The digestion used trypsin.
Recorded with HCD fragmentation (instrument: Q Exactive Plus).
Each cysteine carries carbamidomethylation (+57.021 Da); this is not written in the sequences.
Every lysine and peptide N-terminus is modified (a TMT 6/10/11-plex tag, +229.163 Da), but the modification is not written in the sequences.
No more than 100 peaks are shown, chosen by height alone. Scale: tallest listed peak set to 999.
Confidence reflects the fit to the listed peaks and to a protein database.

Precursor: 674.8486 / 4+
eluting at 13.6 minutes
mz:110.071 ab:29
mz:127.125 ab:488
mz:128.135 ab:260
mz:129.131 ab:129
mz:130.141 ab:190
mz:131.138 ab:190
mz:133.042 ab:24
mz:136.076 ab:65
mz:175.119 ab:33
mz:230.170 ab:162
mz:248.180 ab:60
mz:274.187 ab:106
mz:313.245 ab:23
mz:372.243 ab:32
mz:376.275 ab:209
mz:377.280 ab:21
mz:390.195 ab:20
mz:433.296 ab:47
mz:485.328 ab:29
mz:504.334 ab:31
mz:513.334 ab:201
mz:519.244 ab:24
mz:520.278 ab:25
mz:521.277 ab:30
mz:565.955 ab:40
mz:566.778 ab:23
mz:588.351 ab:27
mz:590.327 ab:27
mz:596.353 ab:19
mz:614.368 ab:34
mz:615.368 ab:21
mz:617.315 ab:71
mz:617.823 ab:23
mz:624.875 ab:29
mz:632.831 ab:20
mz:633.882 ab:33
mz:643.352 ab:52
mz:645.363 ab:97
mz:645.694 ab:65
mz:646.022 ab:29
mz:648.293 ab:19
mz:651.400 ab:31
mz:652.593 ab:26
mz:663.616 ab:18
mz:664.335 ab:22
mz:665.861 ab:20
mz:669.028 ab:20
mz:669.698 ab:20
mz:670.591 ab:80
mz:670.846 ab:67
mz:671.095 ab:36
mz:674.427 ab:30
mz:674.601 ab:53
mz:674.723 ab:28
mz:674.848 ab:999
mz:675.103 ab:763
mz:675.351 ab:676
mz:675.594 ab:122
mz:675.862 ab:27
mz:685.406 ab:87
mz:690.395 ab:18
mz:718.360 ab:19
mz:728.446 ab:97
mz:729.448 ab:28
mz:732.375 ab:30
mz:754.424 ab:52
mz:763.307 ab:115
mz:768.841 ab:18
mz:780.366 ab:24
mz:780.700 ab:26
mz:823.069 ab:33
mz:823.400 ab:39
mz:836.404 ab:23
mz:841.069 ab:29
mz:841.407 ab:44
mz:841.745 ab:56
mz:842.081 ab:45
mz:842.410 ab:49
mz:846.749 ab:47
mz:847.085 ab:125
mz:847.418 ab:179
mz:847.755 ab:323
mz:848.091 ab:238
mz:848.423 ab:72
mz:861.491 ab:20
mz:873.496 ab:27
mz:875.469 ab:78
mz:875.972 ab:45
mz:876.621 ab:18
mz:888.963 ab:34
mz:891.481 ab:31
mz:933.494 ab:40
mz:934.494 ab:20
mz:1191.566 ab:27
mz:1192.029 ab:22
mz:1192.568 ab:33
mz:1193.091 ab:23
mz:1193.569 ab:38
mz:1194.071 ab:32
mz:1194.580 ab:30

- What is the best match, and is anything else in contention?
  CEEDITKEHCREFQK - 99%

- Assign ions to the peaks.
  674.85: precursor(4+)
675.10: precursor(4+) iso1
675.35: precursor(4+) iso2
127.13: reporter
128.14: reporter
376.28: y1
130.14: reporter
131.14: reporter
230.17: whole tag
129.13: reporter
763.31: b4
645.36: y11(3+)
670.59: precursor-NH3(4+)
617.32: y7(2+)
670.85: precursor-NH3(4+) iso1
645.69: y11(3+) iso1
671.10: precursor-NH3(4+) iso2
651.40: y3
504.33: y2
732.38: b8(2+)
110.07: Imm-H
588.35: int(TKE)
519.24: b2
133.04: Imm-C(cam)
377.28: y1 iso1
390.20: b1
648.29: b3

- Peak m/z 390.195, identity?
  m/z 390.195 is labelled b1, which refers to the first residue (C), charge 1+.